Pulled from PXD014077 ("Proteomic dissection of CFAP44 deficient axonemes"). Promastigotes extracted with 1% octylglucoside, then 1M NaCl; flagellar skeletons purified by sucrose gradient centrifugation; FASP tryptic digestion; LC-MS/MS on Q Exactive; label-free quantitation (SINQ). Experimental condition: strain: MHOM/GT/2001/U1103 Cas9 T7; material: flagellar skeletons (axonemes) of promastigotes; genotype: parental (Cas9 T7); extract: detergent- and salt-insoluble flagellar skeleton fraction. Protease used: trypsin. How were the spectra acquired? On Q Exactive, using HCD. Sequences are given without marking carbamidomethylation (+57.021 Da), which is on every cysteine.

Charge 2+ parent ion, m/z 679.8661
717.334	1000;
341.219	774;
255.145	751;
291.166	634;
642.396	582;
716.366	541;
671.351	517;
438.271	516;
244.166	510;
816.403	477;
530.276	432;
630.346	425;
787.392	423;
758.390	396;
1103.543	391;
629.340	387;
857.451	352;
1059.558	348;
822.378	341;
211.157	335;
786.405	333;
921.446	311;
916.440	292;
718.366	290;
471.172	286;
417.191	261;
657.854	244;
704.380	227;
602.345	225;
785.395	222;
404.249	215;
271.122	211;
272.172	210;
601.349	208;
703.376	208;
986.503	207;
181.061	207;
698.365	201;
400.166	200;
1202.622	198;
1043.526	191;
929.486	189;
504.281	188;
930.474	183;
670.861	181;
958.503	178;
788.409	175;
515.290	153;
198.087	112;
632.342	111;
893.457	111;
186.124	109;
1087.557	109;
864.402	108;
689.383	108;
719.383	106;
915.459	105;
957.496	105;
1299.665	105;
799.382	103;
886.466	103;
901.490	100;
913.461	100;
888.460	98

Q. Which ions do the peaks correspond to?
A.
| m/z | ion |
|---|---|
| 255.145 | y2-17 |
| 272.172 | y2 |
| 642.396 | y6 |
| 670.861 | precursor-18^2 |
| 671.351 | precursor-17^2 |
| 717.334 | b6 |
| 788.409 | a7 |
| 799.382 | b7-17 |
| 816.403 | b7 |
| 901.490 | a8 |
| 929.486 | b8 |
| 986.503 | b9 |
| 1059.558 | a10 |
| 1087.557 | b10 |
| 1103.543 | y10 |
| 1202.622 | y11 |

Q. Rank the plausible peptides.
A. RVVCSDVIGTPR, very high

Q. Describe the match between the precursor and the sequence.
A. The calculated m/z equals 679.8641; accordingly, the error equals +3.0 ppm.

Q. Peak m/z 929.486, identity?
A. You are looking at b8 at m/z 929.486, which corresponds to the first 8 residues (RVVCSDVI), charge 1+.